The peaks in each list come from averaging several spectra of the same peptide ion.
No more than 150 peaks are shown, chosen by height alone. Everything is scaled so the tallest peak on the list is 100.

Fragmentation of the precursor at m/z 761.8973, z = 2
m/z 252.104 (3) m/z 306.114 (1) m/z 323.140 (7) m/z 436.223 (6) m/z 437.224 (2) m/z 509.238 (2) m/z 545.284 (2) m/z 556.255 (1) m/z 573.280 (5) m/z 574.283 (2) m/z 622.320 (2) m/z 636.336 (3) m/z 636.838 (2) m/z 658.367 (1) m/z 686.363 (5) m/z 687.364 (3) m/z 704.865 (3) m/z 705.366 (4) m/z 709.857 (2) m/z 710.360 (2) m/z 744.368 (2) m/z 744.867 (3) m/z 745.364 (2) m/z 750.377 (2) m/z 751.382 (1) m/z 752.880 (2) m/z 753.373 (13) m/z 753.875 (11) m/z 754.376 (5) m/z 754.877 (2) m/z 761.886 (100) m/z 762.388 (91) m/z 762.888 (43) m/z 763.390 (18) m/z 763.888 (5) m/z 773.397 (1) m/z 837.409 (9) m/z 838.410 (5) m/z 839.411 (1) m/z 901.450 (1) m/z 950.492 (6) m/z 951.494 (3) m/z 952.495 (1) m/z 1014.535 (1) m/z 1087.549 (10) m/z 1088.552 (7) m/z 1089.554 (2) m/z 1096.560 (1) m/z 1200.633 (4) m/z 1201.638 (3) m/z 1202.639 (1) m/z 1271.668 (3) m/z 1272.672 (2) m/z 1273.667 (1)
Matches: {"NHAIHISQLGGGYR": "near certain"}
Chemical formula: C66H103N23O19
Monoisotopic mass: 1521.7801 Da
Intensity explained: 96%
Backbone bonds with an ion: 9 of 13
Stretches of unproven order: G10-R14
Interpreted peaks: 509.238 = y5; 622.320 = y6; 750.377 = y7; 837.409 = y8; 950.492 = y9; 1087.549 = y10; 1200.633 = y11; 1271.668 = y12; 636.336 = y12^2; 704.865 = y13^2; 252.104 = b2; 323.140 = b3; 436.223 = b4; 573.280 = b5; 686.363 = b6; 773.397 = b7; 901.450 = b8; 1014.535 = b9; 306.114 = b3-17; 556.255 = b5-17; 545.284 = a5; 658.367 = a6; 752.880 = prec-18^2; 753.373 = prec-17^2; 761.886 = prec^2; 437.224 = b4 M+1; 574.283 = b5 M+1; 636.838 = y12^2 M+1; 687.364 = b6 M+1; 705.366 = y13^2 M+1; 751.382 = y7 M+1; 753.875 = prec-17^2 M+1; 754.376 = prec-17^2 M+2; 754.877 = prec-17^2 M+3; 762.388 = prec^2 M+1; 762.888 = prec^2 M+2; 763.390 = prec^2 M+3; 838.410 = y8 M+1; 839.411 = y8 M+2; 951.494 = y9 M+1; 952.495 = y9 M+2; 1088.552 = y10 M+1; 1089.554 = y10 M+2; 1201.638 = y11 M+1; 1202.639 = y11 M+2; 1272.672 = y12 M+1; 1273.667 = y12 M+2

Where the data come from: Organism(s): Zea mays. Fragmented using CID.